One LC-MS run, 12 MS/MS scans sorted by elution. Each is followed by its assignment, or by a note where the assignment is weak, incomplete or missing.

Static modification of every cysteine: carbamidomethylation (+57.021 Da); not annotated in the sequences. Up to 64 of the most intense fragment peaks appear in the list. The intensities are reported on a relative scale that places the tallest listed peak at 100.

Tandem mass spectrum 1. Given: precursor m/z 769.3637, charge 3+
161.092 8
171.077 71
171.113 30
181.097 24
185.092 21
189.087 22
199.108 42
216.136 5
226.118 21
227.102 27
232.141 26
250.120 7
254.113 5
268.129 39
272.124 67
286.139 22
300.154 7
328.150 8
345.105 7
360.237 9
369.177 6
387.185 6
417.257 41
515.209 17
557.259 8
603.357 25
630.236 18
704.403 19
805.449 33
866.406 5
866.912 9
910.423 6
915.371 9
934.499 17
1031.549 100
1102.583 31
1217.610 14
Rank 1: STTPTSPSTNDDAPETTSVGKGR, 99%
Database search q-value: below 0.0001
Fragment ions:
m/z 232.141: y2
m/z 360.237: y3
m/z 417.257: y4
m/z 603.357: y6
m/z 704.403: y7
m/z 805.449: y8
m/z 934.499: y9
m/z 1031.549: y10
m/z 1102.583: y11
m/z 1217.610: y12
m/z 866.406: y17^2
m/z 189.087: b2
m/z 387.185: b4
m/z 171.077: b2-18
m/z 272.124: b3-18
m/z 369.177: b4-18
m/z 557.259: b6-18
m/z 161.092: a2
m/z 171.113: int. TP-28
m/z 181.097: int. TP-18
m/z 185.092: int. SP
m/z 199.108: int. TP
m/z 227.102: int. PE
m/z 268.129: int. PTS-18
m/z 286.139: int. PTS
m/z 300.154: int. TTP
m/z 328.150: int. PET
m/z 345.105: int. NDD
m/z 515.209: int. PSTND
m/z 630.236: int. PSTNDD
m/z 866.912: y17^2 iso1

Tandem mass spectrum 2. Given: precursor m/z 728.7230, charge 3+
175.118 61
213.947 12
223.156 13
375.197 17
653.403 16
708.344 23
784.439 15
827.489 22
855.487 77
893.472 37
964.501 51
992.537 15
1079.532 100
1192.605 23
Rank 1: VRNIGIMAHIDAGKTTTTER, 90%
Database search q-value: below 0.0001
Fragment ions:
m/z 175.118: y1
m/z 708.344: y6
m/z 893.472: y8
m/z 964.501: y9
m/z 1079.532: y10
m/z 1192.605: y11
m/z 653.403: b6
m/z 784.439: b7
m/z 855.487: b8
m/z 992.537: b9
m/z 827.489: a8

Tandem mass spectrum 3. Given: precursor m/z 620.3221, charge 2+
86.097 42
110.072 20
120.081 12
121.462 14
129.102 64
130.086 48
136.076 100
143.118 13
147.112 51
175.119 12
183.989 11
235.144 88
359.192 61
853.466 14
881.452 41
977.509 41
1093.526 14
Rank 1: YVSDRFLPDK, 90%
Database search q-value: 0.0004
Fragment ions:
m/z 147.112: y1
m/z 359.192: y3
m/z 977.509: y8
m/z 881.452: b7
m/z 1093.526: b9
m/z 129.102: y1-18
m/z 130.086: y1-17
m/z 235.144: a2
m/z 86.097: Imm-L/I
m/z 120.081: Imm-F
m/z 136.076: Imm-Y

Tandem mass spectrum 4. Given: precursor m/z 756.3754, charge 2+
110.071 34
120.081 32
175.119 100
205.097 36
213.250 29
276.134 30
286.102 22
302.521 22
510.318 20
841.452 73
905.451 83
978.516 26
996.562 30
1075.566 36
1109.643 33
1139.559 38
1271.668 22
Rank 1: FGAPPHGGIALGM[+15.9949]DR, 90%
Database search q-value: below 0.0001
Fragment ions:
m/z 175.119: y1
m/z 1139.559: y11
m/z 205.097: b2
m/z 276.134: b3
m/z 1075.566: b12
m/z 841.452: y9-64
m/z 110.071: Imm-H
m/z 120.081: Imm-F

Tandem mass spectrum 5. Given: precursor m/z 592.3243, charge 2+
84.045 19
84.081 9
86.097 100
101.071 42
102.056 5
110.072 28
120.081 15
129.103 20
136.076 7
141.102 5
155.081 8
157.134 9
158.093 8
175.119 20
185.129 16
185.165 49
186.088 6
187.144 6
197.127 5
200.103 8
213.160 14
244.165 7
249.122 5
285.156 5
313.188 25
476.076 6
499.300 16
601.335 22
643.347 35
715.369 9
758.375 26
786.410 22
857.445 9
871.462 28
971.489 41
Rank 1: LAQLDGSPLGGR, 99%
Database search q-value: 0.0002
Fragment ions:
m/z 175.119: y1
m/z 499.300: y5
m/z 643.347: y7
m/z 758.375: y8
m/z 871.462: y9
m/z 185.129: b2
m/z 313.188: b3
m/z 158.093: y1-17
m/z 285.156: y6-17^2
m/z 157.134: a2
m/z 200.103: int. AQ
m/z 84.045: Imm-Q-17
m/z 86.097: Imm-L/I
m/z 101.071: Imm-Q

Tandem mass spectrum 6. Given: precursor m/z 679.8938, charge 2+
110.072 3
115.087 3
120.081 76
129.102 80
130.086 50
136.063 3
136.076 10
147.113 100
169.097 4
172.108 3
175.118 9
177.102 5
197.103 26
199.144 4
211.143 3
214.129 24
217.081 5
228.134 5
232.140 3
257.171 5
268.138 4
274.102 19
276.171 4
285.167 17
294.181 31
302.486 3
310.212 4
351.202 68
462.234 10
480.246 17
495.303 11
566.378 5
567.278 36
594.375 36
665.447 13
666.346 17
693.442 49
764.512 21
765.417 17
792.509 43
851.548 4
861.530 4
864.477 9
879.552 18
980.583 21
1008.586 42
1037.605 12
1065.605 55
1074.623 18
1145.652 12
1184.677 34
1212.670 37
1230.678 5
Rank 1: GRAPLVVVSEGFK, 99%
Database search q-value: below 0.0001
Fragment ions:
m/z 147.113: y1
m/z 294.181: y2
m/z 351.202: y3
m/z 480.246: y4
m/z 567.278: y5
m/z 666.346: y6
m/z 765.417: y7
m/z 864.477: y8
m/z 1074.623: y10
m/z 1145.652: y11
m/z 214.129: b2
m/z 285.167: b3
m/z 495.303: b5
m/z 594.375: b6
m/z 693.442: b7
m/z 792.509: b8
m/z 1008.586: b10
m/z 1065.605: b11
m/z 1212.670: b12
m/z 129.102: y1-18
m/z 130.086: y1-17
m/z 276.171: y2-18
m/z 462.234: y4-18
m/z 197.103: b2-17
m/z 268.138: b3-17
m/z 861.530: b9-18
m/z 257.171: a3
m/z 566.378: a6
m/z 665.447: a7
m/z 764.512: a8
m/z 980.583: a10
m/z 1037.605: a11
m/z 1184.677: a12
m/z 169.097: int. AP
m/z 199.144: int. VV
m/z 211.143: int. PL
m/z 217.081: int. SE
m/z 274.102: int. SEG
m/z 310.212: int. PLV
m/z 120.081: Imm-F

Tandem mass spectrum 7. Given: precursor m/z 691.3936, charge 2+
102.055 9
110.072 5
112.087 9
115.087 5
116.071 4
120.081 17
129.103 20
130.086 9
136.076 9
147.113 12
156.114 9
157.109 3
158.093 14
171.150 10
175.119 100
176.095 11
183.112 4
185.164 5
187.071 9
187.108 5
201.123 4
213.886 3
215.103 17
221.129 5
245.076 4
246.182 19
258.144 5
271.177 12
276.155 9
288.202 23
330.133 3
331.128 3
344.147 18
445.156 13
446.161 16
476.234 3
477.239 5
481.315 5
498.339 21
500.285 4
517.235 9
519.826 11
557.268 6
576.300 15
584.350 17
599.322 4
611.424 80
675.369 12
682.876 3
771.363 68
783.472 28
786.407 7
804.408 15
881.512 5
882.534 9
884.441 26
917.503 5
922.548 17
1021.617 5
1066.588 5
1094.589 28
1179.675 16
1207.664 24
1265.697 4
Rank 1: VDEVRGDLPLIR, 50%; else VDEVRGDLPLLR, 50%
Fragment ions under the best match:
m/z 175.119: y1
m/z 288.202: y2
m/z 498.339: y4
m/z 611.424: y5
m/z 783.472: y7
m/z 519.826: y9^2
m/z 584.350: y10^2
m/z 215.103: b2
m/z 344.147: b3
m/z 599.322: b5
m/z 771.363: b7
m/z 884.441: b8
m/z 1094.589: b10
m/z 1207.664: b11
m/z 157.109: y1-18
m/z 158.093: y1-17
m/z 271.177: y2-17
m/z 481.315: y4-17
m/z 922.548: y8-17
m/z 1021.617: y9-17
m/z 1265.697: y11-17
m/z 187.108: a2
m/z 1066.588: a10
m/z 1179.675: a11
m/z 682.876: prec-17^2
m/z 245.076: int. DE
m/z 102.055: Imm-E
m/z 112.087: Imm-R-17

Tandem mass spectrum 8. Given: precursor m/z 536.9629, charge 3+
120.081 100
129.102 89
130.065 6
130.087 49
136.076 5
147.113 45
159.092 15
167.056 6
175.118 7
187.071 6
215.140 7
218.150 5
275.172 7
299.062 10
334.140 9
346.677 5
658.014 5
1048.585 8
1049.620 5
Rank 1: KGEFVDLFRELGAK, 90%
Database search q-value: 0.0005
Fragment ions:
m/z 147.113: y1
m/z 218.150: y2
m/z 275.172: y3
m/z 1048.585: y9
m/z 129.102: y1-18
m/z 130.087: y1-17
m/z 187.071: int. GE
m/z 334.140: int. GEF
m/z 120.081: Imm-F

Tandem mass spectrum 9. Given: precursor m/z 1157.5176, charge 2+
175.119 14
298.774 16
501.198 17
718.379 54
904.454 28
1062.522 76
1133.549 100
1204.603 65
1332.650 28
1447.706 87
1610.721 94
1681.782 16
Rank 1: SDASGTNAYDQAAGTWSDEVLR, 90%
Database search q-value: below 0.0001
Fragment ions:
m/z 175.119: y1
m/z 718.379: y6
m/z 904.454: y7
m/z 1062.522: y9
m/z 1133.549: y10
m/z 1204.603: y11
m/z 1332.650: y12
m/z 1447.706: y13
m/z 1610.721: y14
m/z 1681.782: y15
m/z 501.198: b6-18

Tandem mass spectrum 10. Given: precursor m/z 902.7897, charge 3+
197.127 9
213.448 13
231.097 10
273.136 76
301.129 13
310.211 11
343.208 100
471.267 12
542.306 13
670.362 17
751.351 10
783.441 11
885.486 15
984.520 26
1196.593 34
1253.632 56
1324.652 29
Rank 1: NWPVLATVGASGQTAGPDNSLQAQPAR, 90%
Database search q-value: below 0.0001
Fragment ions:
m/z 343.208: y3
m/z 471.267: y4
m/z 542.306: y5
m/z 670.362: y6
m/z 783.441: y7
m/z 984.520: y9
m/z 1196.593: y11
m/z 1253.632: y12
m/z 1324.652: y13
m/z 301.129: b2
m/z 273.136: a2
m/z 197.127: int. PV
m/z 310.211: int. PVL

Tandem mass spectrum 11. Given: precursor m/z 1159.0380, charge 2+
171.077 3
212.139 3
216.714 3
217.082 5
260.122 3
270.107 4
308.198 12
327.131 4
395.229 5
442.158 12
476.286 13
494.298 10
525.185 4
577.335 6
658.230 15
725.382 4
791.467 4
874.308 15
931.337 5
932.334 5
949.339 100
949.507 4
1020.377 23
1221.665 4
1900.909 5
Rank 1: TSAASPPLSVTITAAPGDGDTDTDG, 60%
Fragment ions:
m/z 949.339: y10
m/z 1020.377: y11
m/z 260.122: b3
m/z 725.382: b8
m/z 931.337: y10-18
m/z 171.077: b2-18
m/z 217.082: int. DT
m/z 270.107: int. PGD
m/z 308.198: int. PPL
m/z 327.131: int. PGDG
m/z 395.229: int. SPPL
m/z 442.158: int. PGDGD
m/z 494.298: int. PPLSV
m/z 932.334: y10-18 iso1

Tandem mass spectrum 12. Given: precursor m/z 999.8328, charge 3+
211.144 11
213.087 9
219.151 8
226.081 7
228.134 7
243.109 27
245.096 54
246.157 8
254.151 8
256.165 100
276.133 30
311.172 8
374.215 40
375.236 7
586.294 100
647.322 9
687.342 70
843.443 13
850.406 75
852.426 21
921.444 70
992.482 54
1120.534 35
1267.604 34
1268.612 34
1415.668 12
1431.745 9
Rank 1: GVVFPM[+15.9949]PVNLGTINQFFQAAYTPDQAR, 90%
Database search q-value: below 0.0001
Fragment ions:
m/z 246.157: y2
m/z 374.215: y3
m/z 586.294: y5
m/z 687.342: y6
m/z 850.406: y7
m/z 921.444: y8
m/z 992.482: y9
m/z 1120.534: y10
m/z 1267.604: y11
m/z 256.165: b3
m/z 647.322: b6
m/z 843.443: b8
m/z 213.087: int. PD
m/z 228.134: int. NL
m/z 243.109: int. NQ
m/z 245.096: int. PM[+15.9949]
m/z 276.133: int. QF
m/z 311.172: int. PVN
m/z 1268.612: y11 iso1

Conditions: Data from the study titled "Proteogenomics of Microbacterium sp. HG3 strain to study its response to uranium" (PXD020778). The sample analysed here came from Microbacterium sp. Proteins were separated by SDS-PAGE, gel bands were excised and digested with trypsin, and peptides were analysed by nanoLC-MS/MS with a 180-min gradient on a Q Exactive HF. Sample conditions: strain: HG3. Digestion was done with trypsin. The spectra were recorded on Q Exactive HF.